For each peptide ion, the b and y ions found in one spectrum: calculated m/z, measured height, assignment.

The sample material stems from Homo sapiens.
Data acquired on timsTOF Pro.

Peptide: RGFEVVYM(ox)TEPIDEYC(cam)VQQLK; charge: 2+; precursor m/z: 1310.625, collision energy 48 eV
[516.3140,67] [y4]
[615.3824,92] [y5]
[688.3777,78] [b6]
[851.4410,74] [b7]
[998.4764,64] [b8]
[1067.5190,100] [y8]
[1295.6300,46] [y10]
[1392.6827,76] [y11]

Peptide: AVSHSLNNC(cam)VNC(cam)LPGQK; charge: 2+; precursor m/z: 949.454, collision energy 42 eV
[258.1448,12] [b3]
[275.1714,36] [y2]
[332.1928,31] [y3]
[395.2037,10] [b4]
[429.2456,100] [y4]
[482.2358,36] [b5]
[542.3297,24] [y5]
[595.3198,33] [b6]
[702.3604,20] [y6]
[709.3628,15] [b7]
[816.4033,23] [y7]
[823.4057,19] [b8]
[915.4717,25] [y8]
[1082.5048,10] [b10]
[1189.5453,26] [y10]
[1196.5477,5] [b11]
[1303.5881,4] [y11]
[1356.5784,16] [b12]
[1416.6722,30] [y12]
[1469.6624,23] [b13]
[1503.7042,4] [y13]

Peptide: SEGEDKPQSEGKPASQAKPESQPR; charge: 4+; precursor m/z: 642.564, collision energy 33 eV
[244.1348,28] [y4(2+)]
[272.1717,28] [y2]
[274.1034,10] [b3]
[357.1825,32] [y6(2+)]
[403.1460,10] [b4]
[487.2623,14] [y4]
[518.1729,25] [b5]
[520.7778,26] [y9(2+)]
[564.2938,40] [y10(2+)]
[616.3049,19] [y5]
[646.2679,25] [b6]
[648.3387,56] [y12(2+)]
[713.3577,100] [y6]
[740.8970,12] [y14(2+)]
[743.3206,18] [b7]
[805.4183,37] [y15(2+)]
[841.4526,4] [y7]
[848.9343,31] [y16(2+)]
[871.3792,20] [b8]
[912.4897,16] [y8]
[927.9451,22] [b18(2+)]
[958.4113,26] [b9]
[961.4899,9] [y18(2+)]
[1040.5483,8] [y9]
[1127.5803,17] [y10]
[1144.4753,4] [b11]
[1295.6703,5] [y12]

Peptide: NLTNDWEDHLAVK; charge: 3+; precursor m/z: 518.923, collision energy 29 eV
[246.1812,74] [y2]
[317.2183,24] [y3]
[329.1819,42] [b3]
[341.6978,100] [y6(2+)]
[430.3024,43] [y4]
[558.2518,39] [b5]
[567.3613,89] [y5]
[613.7936,94] [y10(2+)]
[619.7755,82] [b10(2+)]
[664.3175,44] [y11(2+)]
[682.3882,50] [y6]
[811.4308,61] [y7]
[1112.5371,14] [y9]

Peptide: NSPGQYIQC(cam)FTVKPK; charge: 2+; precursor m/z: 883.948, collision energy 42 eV
[244.1656,100] [y2]
[356.1565,58] [b4]
[372.2605,43] [y3]
[471.3289,44] [y4]
[484.2150,20] [b5]
[572.3766,69] [y5]
[647.2784,59] [b6]
[719.4451,59] [y6]
[760.3624,41] [b7]
[879.4757,78] [y7]
[888.4210,45] [b8]
[1007.5342,34] [y8]
[1048.4517,30] [b9]
[1120.6183,36] [y9]
[1283.6816,34] [y10]
[1411.7402,16] [y11]
[1468.7617,8] [y12]
[1523.7311,30] [b13]
[1565.8145,7] [y13]

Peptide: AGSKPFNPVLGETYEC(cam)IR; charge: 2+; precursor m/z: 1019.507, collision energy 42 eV
[441.2456,100] [b5]
[448.2337,71] [y3]
[588.3140,75] [b6]
[702.3569,96] [b7]
[898.4781,14] [b9]
[1027.4513,64] [y8]
[1140.5354,17] [y9]
[1197.6262,31] [b12]
[1336.6566,38] [y11]
[1590.7799,60] [b15]
[1694.8207,28] [y14]

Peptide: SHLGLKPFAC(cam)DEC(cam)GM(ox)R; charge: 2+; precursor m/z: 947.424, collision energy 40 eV
[225.0982,78] [b2]
[338.1823,46] [b3]
[395.2037,31] [b4]
[508.2878,100] [b5]
[539.2065,38] [y4]
[636.3828,28] [b6]
[668.2491,40] [y5]
[733.4355,18] [b7]
[951.5411,25] [b9]
[1014.3438,7] [y8]
[1226.5986,36] [b11]
[1258.4650,7] [y10]
[1355.6412,35] [b12]

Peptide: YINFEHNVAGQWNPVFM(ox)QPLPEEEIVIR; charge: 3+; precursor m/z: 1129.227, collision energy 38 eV
[597.8401,93] [y10(2+)]
[661.8694,56] [y11(2+)]
[758.4407,23] [y6]
[804.3675,63] [b6]
[906.9819,34] [y15(2+)]
[958.9576,31] [b16(2+)]
[964.0033,52] [y16(2+)]
[984.5360,11] [y8]
[1017.4789,58] [b8]
[1032.4752,27] [b17(2+)]
[1057.0430,28] [y17(2+)]
[1088.5160,65] [b9]
[1096.5045,23] [b18(2+)]
[1097.6201,45] [y9]
[1145.0309,73] [b19(2+)]
[1145.5375,100] [b10]
[1149.5830,74] [y19(2+)]
[1194.6729,88] [y10]
[1201.5730,81] [b20(2+)]
[1273.5961,44] [b11]
[1555.2637,53] [y26(2+)]

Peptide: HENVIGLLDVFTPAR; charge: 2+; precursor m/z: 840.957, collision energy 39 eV
[267.1088,89] [b2]
[343.2088,52] [y3]
[381.1517,60] [b3]
[444.2565,44] [y4]
[480.2201,100] [b4]
[591.3250,32] [y5]
[593.3042,52] [b5]
[650.3256,42] [b6]
[690.3933,78] [y6]
[763.4097,44] [b7]
[805.4203,28] [y7]
[876.4938,30] [b8]
[918.5043,43] [y8]
[991.5208,30] [b9]
[1031.5884,28] [y9]
[1088.6099,45] [y10]
[1090.5891,33] [b10]
[1201.6940,42] [y11]
[1414.8053,21] [y13]

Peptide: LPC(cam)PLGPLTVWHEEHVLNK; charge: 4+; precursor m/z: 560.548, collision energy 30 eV
[211.1441,45] [b2]
[261.1557,26] [y2]
[371.1747,32] [b3]
[374.2398,44] [y3]
[468.2275,37] [b4]
[473.3082,35] [y4]
[503.2592,28] [y8(2+)]
[581.3116,24] [b5]
[596.2989,39] [y9(2+)]
[638.3331,100] [b6]
[686.3657,62] [b12(2+)]
[696.3569,35] [y11(2+)]
[735.3858,16] [b7]
[739.4097,56] [y6]
[815.4083,35] [b14(2+)]
[829.9361,6] [y14(2+)]
[848.4698,31] [b8]
[868.4523,34] [y7]
[886.4781,36] [y15(2+)]
[949.5176,7] [b9]
[1005.5112,26] [y8]
[1191.5906,14] [y9]

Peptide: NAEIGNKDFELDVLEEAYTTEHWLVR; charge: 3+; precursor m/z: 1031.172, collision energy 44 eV
[315.1299,40] [b3]
[387.2714,49] [y3]
[428.2140,47] [b4]
[521.2775,66] [y8(2+)]
[573.3508,9] [y4]
[599.2784,20] [b6]
[602.8091,20] [y9(2+)]
[616.3013,55] [b11(2+)]
[638.3276,54] [y10(2+)]
[673.8148,33] [b12(2+)]
[702.8489,53] [y11(2+)]
[710.4097,20] [y5]
[723.3490,44] [b13(2+)]
[767.3702,42] [y12(2+)]
[779.8910,43] [b14(2+)]
[823.9123,100] [y13(2+)]
[839.4523,73] [y6]
[842.4003,11] [b8]
[844.4123,37] [b15(2+)]
[930.9600,39] [y15(2+)]
[940.4999,40] [y7]
[944.4521,66] [b17(2+)]
[989.4687,18] [b9]
[1041.5476,55] [y8]
[1118.5112,40] [b10]
[1125.5575,22] [y18(2+)]
[1204.6110,20] [y9]
[1231.5953,39] [b11]
[1275.6481,37] [y10]
[1332.6506,57] [y22(2+)]
[1389.1926,21] [y23(2+)]
[1409.6639,40] [b24(2+)]
[1445.6907,57] [b13]
[1453.7140,33] [y24(2+)]
[1459.1981,8] [b25(2+)]

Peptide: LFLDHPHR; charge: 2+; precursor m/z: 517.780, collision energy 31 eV
[175.1190,67] [y1]
[261.1598,49] [b2]
[312.1779,37] [y2]
[409.2306,42] [y3]
[546.2896,80] [y4]
[626.3297,42] [b5]
[661.3165,100] [y5]
[723.3824,17] [b6]
[774.4006,47] [y6]
[860.4413,6] [b7]
[921.4689,29] [y7]

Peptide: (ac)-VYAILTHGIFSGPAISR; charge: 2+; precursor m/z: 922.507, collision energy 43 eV
[262.1510,39] [y2]
[305.1496,56] [b2]
[375.2350,47] [y3]
[376.1867,100] [b3]
[489.2708,97] [b4]
[543.3250,37] [y5]
[600.3464,26] [y6]
[602.3548,46] [b5]
[687.3784,32] [y7]
[703.4025,88] [b6]
[834.4468,57] [y8]
[840.4614,16] [b7]
[947.5309,32] [y9]
[1004.5524,44] [y10]
[1010.5670,7] [b9]
[1141.6113,44] [y11]
[1157.6354,39] [b10]
[1242.6589,41] [y12]
[1244.6674,8] [b11]
[1355.7430,40] [y13]
[1468.8270,24] [y14]